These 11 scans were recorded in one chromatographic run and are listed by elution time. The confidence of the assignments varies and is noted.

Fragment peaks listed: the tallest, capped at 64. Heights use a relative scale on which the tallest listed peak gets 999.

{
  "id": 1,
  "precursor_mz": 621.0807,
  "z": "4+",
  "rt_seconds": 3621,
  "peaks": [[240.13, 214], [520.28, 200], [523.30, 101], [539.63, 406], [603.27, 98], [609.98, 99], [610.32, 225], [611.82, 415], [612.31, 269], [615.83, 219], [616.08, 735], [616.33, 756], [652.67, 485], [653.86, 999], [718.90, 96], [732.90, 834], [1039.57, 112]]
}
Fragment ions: none
Best candidate: unknown
Neutral mass: 2480.294 Da

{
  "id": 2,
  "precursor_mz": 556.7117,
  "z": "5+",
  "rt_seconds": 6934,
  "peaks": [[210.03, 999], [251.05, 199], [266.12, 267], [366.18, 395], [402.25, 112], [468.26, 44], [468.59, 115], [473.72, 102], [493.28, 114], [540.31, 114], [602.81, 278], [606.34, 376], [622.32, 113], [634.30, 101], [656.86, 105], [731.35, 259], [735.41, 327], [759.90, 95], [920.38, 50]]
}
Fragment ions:
366.18 → y7++
540.31 → b10++
634.30 → y6
731.35 → y7
Best candidate: AHKRPGYVAVTLSLKPTGVAPGDVTDK isolated at M+2 (0.60)
Neutral mass: 2778.522 Da (M+2 peak)

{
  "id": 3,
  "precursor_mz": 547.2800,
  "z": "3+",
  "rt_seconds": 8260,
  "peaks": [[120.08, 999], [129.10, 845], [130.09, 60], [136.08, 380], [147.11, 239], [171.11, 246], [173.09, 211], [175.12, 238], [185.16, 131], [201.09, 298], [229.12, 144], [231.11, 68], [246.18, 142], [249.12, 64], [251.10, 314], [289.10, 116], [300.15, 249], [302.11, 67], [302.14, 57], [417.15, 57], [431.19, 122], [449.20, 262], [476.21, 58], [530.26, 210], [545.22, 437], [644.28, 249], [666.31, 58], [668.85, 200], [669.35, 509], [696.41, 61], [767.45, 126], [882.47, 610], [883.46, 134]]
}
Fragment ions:
129.10 → y1-H2O
130.09 → y1-NH3
147.11 → y1
246.18 → y2
289.10 → b2
300.15 → int IDA
417.15 → b3
545.22 → b4
644.28 → b5
696.41 → y6
767.45 → y7
882.47 → y8
Best candidate: C[Carbamidomethyl]QQQVIDAAEHLVK isolated at M+1 (0.99)
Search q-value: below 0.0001; Neutral mass: 1638.818 Da (M+1 peak)

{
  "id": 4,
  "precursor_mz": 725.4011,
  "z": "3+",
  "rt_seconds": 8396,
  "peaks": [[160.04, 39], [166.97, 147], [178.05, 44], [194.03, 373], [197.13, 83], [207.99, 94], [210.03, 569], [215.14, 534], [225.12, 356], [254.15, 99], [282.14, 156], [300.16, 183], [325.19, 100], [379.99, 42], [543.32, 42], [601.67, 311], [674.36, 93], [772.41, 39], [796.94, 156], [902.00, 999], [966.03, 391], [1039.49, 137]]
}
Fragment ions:
215.14 → a2
225.12 → b2-H2O
282.14 → b3-H2O
300.16 → b3
325.19 → int PLN
796.94 → y13++
902.00 → y15++
966.03 → y17++
Best candidate: ELGAPLNTEVKRDDIYVLK isolated at M+1 (0.60)
Neutral mass: 2173.181 Da (M+1 peak)

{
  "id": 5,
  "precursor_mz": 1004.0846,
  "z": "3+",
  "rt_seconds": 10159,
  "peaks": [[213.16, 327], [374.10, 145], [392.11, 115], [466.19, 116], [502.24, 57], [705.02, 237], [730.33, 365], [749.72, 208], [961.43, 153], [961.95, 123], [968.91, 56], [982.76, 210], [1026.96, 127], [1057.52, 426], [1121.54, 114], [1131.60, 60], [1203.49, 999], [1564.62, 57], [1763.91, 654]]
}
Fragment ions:
213.16 → b2
374.10 → int EDM[Oxidation]-H2O
392.11 → int EDM[Oxidation]
466.19 → y3
968.91 → y15++
1203.49 → y19++
1564.62 → y11
Best candidate: LVEDM[Oxidation]PDEQAMGLYYHEEYVDMC[Carbamidomethyl]R isolated at M+1 (0.60)
Neutral mass: 3009.232 Da (M+1 peak)

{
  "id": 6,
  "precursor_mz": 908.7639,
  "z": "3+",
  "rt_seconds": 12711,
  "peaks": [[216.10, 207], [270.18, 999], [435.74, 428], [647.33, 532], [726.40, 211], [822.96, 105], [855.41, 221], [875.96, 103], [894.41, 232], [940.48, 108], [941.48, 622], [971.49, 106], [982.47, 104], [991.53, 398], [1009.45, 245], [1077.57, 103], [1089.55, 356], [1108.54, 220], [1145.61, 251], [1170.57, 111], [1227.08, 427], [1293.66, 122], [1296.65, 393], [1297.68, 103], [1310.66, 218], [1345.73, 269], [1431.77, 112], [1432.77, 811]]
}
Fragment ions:
216.10 → int GSA
647.33 → y14++
875.96 → y18-NH3++
941.48 → y19++
1009.45 → y11
1108.54 → y12
1170.57 → y23++
1293.66 → y14
Best candidate: AAQNDDQ[Deamidated]VNIDFVGKVDGEAFAGGSAK (0.15); alternatively AAQNDDQVN[Deamidated]IDFVGKVDGEAFAGGSAK (0.15); alternatively AAQN[Deamidated]DDQVNIDFVGKVDGEAFAGGSAK (0.10); alternatively AAQNDDQVNIDFVGKVDGEAFAGGSAK isolated at M+1 (0.05)
Neutral mass: 2723.270 Da

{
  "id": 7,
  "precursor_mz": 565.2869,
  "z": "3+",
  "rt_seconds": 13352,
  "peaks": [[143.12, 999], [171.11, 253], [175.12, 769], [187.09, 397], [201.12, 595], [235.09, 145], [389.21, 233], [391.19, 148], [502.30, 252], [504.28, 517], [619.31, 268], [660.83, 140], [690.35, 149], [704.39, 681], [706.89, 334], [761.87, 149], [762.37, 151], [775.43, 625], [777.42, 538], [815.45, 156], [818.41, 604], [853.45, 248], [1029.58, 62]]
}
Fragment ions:
143.12 → a2
171.11 → b2
175.12 → y1
660.83 → y10++
761.87 → y12++
762.37 → y12++ iso1
818.41 → y13++
1029.58 → y8
Best candidate: GIAMC[Carbamidomethyl]MSHLLQYLR isolated at M+1 (0.80)
Neutral mass: 1692.839 Da (M+1 peak)

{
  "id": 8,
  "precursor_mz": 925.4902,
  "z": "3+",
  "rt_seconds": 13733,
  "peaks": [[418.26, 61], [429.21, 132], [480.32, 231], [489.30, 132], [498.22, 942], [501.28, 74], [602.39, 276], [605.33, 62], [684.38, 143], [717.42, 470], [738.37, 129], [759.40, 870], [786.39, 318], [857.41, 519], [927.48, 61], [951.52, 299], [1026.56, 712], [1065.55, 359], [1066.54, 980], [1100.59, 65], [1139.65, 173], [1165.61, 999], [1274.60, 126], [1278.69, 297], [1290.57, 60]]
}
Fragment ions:
418.26 → y4
489.30 → y5
602.39 → y6
684.38 → b14++
717.42 → y7
759.40 → b7
927.48 → b9
951.52 → y9
1026.56 → b10
1066.54 → y10
1139.65 → b11
1165.61 → y11
1278.69 → y12
Best candidate: KAPDFTVPAVLGNGEIVDSFN[Deamidated]LASAIK (0.98)
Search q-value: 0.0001; Neutral mass: 2773.449 Da

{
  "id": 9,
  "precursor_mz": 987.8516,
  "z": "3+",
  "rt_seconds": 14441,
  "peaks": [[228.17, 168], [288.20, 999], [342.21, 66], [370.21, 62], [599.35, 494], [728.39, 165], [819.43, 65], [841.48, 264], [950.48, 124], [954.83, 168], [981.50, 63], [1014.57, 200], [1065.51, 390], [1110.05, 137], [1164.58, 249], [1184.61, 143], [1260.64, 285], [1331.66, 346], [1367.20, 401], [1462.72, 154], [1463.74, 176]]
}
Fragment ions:
228.17 → b2
288.20 → y2
599.35 → y5
728.39 → y6
841.48 → y7
1110.05 → y18++
1184.61 → y10
1260.64 → y21++
1367.20 → y24++
1462.72 → y12
Best candidate: VKGGVTTVLITEYHMFDEVIEPVDLR isolated at M+1 (0.60); alternatively VKGGVTTVLITEYHMFEDVIEPVDLR isolated at M+1 (0.30)
More than one sequence is compatible with the scan.
Neutral mass: 2960.533 Da (M+1 peak)

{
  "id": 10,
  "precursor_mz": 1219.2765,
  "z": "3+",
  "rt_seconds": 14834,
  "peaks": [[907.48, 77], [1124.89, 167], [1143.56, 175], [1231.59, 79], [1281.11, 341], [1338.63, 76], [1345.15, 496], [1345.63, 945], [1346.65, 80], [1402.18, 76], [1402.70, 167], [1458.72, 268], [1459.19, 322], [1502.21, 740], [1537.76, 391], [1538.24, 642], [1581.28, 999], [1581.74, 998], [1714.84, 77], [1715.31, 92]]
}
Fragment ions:
907.48 → y7
1231.59 → y21++
1281.11 → y22++
1338.63 → y11
1345.63 → y23++
1402.18 → y24++
1459.19 → y25++
1538.24 → y27++
1581.74 → y28++
1715.31 → y31++
Best candidate: ILGPISASNIEVDMIVQN[Deamidated]VAHDNTTDFTFTVHR (0.40); alternatively ILGPISASNIEVDMIVQNVAHDN[Deamidated]TTDFTFTVHR (0.30); alternatively ILGPISASNIEVDMIVQ[Deamidated]NVAHDNTTDFTFTVHR (0.10); alternatively ILGPISASNIEVDMIVQNVAHDNTTDFTFTVHR isolated at M+1 (0.05)
The 1 Da shift has two readings: isotope or deamidation.
Neutral mass: 3654.808 Da

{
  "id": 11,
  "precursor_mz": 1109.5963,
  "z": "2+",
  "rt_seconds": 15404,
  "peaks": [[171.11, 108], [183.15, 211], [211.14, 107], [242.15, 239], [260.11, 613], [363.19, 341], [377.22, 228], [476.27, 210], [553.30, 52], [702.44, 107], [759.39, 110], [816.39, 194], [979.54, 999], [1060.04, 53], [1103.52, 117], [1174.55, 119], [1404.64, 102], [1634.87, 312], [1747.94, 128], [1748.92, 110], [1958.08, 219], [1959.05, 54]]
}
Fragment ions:
183.15 → int PI-CO
211.14 → int PI
260.11 → b2
363.19 → y3
476.27 → y4
553.30 → int PILND
702.44 → y6
979.54 → y17++
1634.87 → y14
1747.94 → y15
1958.08 → y17
Best candidate: VC[Carbamidomethyl]PILNDEKFALDLLLSEK isolated at M+1 (0.90)
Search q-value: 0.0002; Neutral mass: 2217.178 Da (M+1 peak)

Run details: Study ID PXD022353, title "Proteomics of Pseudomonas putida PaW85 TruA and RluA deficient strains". The analysed material came from Pseudomonas putida KT2440. Sample details: strain: PaW85 (KT2440 isogenic); material: whole cells; genotype: rluA deletion; medium: M9 glucose + casamino acids; time: mid-log phase. The digestion used trypsin. Recorded on LTQ Orbitrap XL.